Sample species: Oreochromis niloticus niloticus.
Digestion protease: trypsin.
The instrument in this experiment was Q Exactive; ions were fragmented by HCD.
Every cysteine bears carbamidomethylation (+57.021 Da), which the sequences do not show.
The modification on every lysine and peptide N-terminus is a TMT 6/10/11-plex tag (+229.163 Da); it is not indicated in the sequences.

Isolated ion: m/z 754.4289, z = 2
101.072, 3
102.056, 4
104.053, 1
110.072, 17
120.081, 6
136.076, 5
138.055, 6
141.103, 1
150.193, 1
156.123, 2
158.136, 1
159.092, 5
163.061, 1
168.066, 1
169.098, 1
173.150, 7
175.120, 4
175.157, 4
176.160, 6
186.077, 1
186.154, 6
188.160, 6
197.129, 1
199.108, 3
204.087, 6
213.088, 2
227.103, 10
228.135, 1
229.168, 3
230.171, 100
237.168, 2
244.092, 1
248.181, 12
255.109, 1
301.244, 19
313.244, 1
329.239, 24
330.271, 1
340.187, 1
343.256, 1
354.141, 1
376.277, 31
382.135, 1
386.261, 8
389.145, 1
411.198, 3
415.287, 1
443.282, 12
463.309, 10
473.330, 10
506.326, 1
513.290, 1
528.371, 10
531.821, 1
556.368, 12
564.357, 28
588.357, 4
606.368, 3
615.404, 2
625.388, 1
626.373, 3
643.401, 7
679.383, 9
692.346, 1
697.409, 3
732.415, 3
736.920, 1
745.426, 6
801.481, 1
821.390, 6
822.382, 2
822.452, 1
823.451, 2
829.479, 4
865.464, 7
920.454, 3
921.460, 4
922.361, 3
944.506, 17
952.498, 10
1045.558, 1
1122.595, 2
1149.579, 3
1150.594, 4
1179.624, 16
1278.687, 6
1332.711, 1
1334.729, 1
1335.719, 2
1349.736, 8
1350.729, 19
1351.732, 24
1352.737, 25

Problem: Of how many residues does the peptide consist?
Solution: Its length is 10 residues.

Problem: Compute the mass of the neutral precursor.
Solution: Applying (m/z − 1.00728) × 2 yields 1506.843 Da.

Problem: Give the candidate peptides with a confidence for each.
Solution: VGGLSWDTSK
Estimated confidence: near certain

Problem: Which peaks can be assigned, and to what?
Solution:
y1: 376.277
y2: 463.309
y3: 564.357
y4: 679.383
y5: 865.464
y6: 952.498
y8: 1122.595
y9: 1179.624
b1: 329.239
b2: 386.261
b3: 443.282
b4: 556.368
b5: 643.401
b6: 829.479
b7: 944.506
b8: 1045.558
b5-H2O: 625.388
a1: 301.244
a3: 415.287
a4: 528.371
a5: 615.404
a6: 801.481
precursor-H2O++: 745.426
internal GGL: 228.135
internal SWD: 389.145
imm. W: 159.092
cleaved tag: 230.171

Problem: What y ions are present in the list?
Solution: y1, y2, y3, y4, y5, y6, y8 and y9.

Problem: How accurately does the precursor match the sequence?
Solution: theoretical_mz=754.4297; error=-1.0 ppm.

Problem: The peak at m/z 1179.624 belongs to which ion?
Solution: The ion at m/z 1179.624 is y9, corresponding to the last 9 residues (GGLSWDTSK), charge 1+.

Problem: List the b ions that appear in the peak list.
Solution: b1, b2, b3, b4, b5, b6, b7 and b8.